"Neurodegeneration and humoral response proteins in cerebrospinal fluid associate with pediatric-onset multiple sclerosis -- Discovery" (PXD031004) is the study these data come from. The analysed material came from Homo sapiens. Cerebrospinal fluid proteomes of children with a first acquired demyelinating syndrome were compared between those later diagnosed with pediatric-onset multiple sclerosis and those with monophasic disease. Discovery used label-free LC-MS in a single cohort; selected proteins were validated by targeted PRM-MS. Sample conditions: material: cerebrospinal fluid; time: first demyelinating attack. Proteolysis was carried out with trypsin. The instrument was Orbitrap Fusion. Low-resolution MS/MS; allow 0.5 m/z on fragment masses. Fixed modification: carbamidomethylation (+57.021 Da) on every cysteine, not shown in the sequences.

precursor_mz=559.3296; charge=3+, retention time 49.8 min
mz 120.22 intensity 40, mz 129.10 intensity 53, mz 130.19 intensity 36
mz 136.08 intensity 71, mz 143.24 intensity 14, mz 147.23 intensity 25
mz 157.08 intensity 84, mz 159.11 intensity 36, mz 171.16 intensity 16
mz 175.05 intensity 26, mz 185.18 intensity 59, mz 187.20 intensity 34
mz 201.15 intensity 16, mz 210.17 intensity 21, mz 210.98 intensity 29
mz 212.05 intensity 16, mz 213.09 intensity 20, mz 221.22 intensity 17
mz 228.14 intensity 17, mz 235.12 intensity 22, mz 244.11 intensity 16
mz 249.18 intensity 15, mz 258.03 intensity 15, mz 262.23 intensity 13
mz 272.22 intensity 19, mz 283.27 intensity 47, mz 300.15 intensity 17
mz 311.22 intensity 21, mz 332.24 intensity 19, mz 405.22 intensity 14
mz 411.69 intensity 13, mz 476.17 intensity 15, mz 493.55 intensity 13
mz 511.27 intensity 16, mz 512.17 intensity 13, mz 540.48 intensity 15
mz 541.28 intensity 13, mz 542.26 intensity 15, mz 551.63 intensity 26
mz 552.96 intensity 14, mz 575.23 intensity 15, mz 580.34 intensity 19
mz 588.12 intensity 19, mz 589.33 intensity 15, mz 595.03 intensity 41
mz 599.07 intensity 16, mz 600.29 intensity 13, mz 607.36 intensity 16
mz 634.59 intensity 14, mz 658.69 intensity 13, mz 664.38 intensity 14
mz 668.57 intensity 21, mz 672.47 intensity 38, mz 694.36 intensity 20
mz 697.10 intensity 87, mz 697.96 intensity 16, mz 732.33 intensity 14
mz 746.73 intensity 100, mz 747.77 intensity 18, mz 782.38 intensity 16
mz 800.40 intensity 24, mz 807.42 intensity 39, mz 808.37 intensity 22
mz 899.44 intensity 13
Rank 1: LAVGFSTTVKDGILVR
Confidence: almost certain, 99%
Modifications: none
Theoretical neutral mass: 1674.9669 Da
Precursor error: +0.1 ppm
Cleavages seen: 9 of 15
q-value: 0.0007
Taxon: Homo sapiens
Observed mass: 1674.967 Da
Stretches of unproven order: L1-A2, D11-V15
Peak labels:
* 175.05 = y1
* 672.47 = y6
* 800.40 = y7
* 899.44 = y8
* 595.03 = y11^2
* 668.57 = y12^2
* 697.10 = y13^2
* 746.73 = y14^2
* 185.18 = b2
* 575.23 = b6
* 157.08 = a2 or y1-H2O
* 551.63 = y10^2 or b11-H2O^2
* 120.22 = immonium F